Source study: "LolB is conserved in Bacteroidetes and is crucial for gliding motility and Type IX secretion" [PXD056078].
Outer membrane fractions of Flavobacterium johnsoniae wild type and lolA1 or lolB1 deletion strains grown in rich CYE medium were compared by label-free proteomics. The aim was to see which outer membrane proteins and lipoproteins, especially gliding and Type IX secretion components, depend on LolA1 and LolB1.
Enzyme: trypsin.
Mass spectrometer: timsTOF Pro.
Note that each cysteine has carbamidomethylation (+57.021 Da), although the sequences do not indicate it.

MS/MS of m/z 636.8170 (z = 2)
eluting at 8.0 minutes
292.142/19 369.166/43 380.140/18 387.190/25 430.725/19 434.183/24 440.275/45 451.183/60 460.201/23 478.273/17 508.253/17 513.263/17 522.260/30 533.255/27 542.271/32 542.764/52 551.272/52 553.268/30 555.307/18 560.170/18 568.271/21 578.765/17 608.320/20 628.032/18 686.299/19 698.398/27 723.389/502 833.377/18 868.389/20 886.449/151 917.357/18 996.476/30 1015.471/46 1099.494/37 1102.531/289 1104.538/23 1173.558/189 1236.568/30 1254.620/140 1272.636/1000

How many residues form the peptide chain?
The peptide is 11 residues long.

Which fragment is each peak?
440.275 (y3 +HKR); 555.307 (y4 +D); 723.389 (y6 +PA); 886.449 (y7 +Y); 508.253 (y8²⁺ +E); 1102.531 (y9 +S); 1173.558 (y10 +A); 387.190 (b4); 833.377 (b8); 608.320 (y5-H2O); 542.764 (y9-H2O²⁺); 578.765 (y10-NH3²⁺); 1272.636 (precursor); 451.183 (int. ASEY)

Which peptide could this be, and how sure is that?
{"VASEYPADHKR": "95%"}

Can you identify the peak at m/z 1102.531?
m/z 1102.531, ion y9, the last 9 residues (SEYPADHKR), charge 1+.

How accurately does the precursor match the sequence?
The error is -5.0 ppm, given a calculated m/z of 636.8202.

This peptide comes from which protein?
Maltose phosphorylase (SAMN05444388_101544, A0A1M5GS73), residues 519 to 529.

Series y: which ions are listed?
y3, y4, y6, y7, y8, y9 and y10.